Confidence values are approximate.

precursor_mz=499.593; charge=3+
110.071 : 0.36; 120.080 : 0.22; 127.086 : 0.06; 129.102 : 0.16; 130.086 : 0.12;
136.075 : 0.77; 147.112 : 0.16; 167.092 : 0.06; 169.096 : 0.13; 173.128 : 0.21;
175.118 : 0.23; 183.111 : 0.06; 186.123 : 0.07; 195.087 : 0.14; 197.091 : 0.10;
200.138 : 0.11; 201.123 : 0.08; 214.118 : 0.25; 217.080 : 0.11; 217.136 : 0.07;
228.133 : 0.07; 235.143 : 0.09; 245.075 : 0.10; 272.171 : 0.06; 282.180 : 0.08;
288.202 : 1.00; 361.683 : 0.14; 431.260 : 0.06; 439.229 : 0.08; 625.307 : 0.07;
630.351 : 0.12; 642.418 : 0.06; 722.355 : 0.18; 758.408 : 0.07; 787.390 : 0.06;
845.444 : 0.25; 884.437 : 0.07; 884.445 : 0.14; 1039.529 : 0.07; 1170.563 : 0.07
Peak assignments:
imm. H 110.071
internal GH-CO 167.092
y1 175.118
a2 186.123
internal GH 195.087
b2-NH3 197.091
internal NL-CO 200.138
b2 214.118
internal NL 228.133
y2 288.202
y6 630.351
y7 758.408
y8 845.444
y10 1039.529
y11 1170.563
Assignment: VNLMGHSQGGIDIR
Probability: 99%
Formula: C62H105N21O20S
Calculated monoisotopic mass: 1495.7565 Da
Backbone bonds with an ion: 8 of 13
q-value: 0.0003
Order not fixed by the main ion series: V1-N2, G5-H6, G9-D12

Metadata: The proteins underwent trypsin digestion. The instrument used was Q Exactive. Processing: isotope clusters collapsed and converted to charge 1; other peaks left as measured.